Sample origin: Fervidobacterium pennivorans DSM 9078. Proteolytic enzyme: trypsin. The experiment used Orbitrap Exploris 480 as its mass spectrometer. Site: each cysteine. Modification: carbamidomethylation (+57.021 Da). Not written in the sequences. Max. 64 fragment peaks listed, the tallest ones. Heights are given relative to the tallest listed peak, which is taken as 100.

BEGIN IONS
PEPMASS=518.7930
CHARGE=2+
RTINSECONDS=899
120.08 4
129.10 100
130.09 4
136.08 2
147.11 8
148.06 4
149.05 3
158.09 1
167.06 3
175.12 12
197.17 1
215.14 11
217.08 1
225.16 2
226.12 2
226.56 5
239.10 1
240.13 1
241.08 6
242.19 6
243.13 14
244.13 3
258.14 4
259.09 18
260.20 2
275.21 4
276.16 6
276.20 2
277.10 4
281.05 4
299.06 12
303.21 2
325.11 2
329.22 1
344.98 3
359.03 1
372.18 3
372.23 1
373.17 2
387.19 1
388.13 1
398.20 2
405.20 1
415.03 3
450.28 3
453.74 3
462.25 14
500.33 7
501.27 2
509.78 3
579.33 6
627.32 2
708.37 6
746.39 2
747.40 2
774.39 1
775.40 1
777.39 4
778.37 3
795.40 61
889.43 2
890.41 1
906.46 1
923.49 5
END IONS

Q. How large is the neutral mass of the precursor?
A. The m/z less the proton mass (1.00728), all multiplied by 2, is 1035.571 Da.

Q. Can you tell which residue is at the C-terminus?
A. Arginine (R)

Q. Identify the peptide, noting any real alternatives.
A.
1) LKSEEFKR | firm, 99%

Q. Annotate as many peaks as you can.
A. 120.08 = immonium F, 158.09 = y(1)-NH3, 175.12 = y(1), 225.16 = b(2)-NH3, 242.19 = b(2), 303.21 = y(2), 329.22 = b(3), 398.20 = y(6)++, 450.28 = y(3), 453.74 = y(7)-NH3++, 462.25 = y(7)++, 509.78 = precursor-H2O++, 579.33 = y(4), 708.37 = y(5), 777.39 = y(6)-H2O, 778.37 = y(6)-NH3, 795.40 = y(6), 923.49 = y(7)

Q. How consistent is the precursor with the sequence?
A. The error is +0.1 ppm relative to the theoretical m/z of 518.7929.

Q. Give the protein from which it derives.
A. Response regulator containing a CheY-like receiver domain and an HD-GYP domain (Ferpe_1882, H9UEI8), residues 373 to 380.